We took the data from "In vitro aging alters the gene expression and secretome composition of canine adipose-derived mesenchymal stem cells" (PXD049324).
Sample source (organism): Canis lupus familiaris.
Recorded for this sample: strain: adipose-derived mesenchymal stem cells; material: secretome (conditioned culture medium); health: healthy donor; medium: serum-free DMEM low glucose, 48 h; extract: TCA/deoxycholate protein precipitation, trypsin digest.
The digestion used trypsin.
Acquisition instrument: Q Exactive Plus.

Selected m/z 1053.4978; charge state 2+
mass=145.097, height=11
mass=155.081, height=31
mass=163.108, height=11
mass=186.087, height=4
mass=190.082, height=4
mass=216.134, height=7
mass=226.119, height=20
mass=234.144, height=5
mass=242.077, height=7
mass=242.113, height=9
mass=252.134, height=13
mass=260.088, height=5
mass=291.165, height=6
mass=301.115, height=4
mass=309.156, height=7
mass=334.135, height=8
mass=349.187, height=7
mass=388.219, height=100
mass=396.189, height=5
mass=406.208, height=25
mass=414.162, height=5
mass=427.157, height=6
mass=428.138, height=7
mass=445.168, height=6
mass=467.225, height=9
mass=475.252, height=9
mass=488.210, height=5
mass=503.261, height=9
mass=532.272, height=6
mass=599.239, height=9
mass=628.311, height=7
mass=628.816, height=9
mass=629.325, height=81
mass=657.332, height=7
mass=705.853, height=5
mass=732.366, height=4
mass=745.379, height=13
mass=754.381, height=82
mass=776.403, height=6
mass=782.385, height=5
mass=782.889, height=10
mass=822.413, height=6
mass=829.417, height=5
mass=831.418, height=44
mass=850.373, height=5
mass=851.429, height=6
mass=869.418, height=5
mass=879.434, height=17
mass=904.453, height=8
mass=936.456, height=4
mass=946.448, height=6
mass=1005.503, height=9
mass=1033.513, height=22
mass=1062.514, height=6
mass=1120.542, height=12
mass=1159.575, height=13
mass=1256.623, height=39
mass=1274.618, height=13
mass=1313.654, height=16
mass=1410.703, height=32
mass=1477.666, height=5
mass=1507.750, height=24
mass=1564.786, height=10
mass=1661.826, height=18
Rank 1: unknown